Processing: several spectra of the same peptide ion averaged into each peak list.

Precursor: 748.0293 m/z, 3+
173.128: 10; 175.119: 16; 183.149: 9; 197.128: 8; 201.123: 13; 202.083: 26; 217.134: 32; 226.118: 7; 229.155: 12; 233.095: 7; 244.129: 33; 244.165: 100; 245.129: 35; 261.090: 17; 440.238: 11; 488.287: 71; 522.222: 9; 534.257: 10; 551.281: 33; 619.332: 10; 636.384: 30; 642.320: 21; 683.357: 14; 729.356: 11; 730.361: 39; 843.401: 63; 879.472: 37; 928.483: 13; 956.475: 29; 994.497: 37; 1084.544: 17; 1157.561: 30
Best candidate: RQDIESN[Deamidated]LQYDAGDKGIYR
Confidence: toss-up
Alternative assignments: RQDIESNLQ[Deamidated]YDAGDKGIYR - toss-up
Organism: Escherichia coli
Ions assigned (best match): 175.119 [y1] | 636.384 [y5] | 879.472 [y8] | 440.238 [y8++] | 994.497 [y9] | 1157.561 [y10] | 642.320 [b5] | 729.356 [b6] | 534.257 [b9-H2O++]

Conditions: The sample was prepared from Escherichia coli. Fragmentation mode: HCD.